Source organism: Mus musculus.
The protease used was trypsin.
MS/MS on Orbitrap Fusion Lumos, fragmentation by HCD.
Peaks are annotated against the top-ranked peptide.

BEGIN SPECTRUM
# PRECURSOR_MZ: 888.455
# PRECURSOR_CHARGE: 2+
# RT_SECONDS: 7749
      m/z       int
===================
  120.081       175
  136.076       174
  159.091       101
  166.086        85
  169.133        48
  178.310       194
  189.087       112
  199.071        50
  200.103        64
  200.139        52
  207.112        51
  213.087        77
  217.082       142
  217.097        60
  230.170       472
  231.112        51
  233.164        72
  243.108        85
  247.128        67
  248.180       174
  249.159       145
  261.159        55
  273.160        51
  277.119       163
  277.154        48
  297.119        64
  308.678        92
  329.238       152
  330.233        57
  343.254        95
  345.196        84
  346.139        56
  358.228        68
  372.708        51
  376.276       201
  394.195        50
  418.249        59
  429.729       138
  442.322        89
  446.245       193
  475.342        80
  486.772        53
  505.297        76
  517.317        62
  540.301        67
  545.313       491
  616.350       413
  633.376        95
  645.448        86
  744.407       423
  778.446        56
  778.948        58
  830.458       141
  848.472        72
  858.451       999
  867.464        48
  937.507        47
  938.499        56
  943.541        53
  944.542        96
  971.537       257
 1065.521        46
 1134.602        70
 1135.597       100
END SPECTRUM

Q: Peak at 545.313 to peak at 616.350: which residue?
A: A difference of 71.037 is observed; it matches alanine (A), residue mass 71.037.

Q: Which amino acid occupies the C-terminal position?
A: It is phenylalanine (F).

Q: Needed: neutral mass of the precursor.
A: Neutral mass = 2 × (m/z − 1.00728) = 1774.895 Da.

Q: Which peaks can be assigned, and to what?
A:
166.086,y1
345.196,b1
446.245,b2
545.313,b3
616.350,b4
744.407,b5
858.451,b6
971.537,b7
1134.602,b8
277.119,y2-H2O
418.249,a2
517.317,a3
830.458,a6
943.541,a7
189.087,int(SE-CO)
199.071,int(SE-H2O)
200.103,int(AQ)
217.082,int(SE)
233.164,int(LF-CO)
243.108,int(QN)
249.159,int(IY-CO)
261.159,int(LF)
277.154,int(IY)
120.081,imm. F
136.076,imm. Y
230.170,intact tag

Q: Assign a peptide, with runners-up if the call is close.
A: (tmt)-DTVAQNIYLFSEF (secure, 99%)

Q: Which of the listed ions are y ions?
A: y1.

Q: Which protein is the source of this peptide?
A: Sucrase-isomaltase, intestinal (Mgam, A0A571BF69), residues 837 to 849.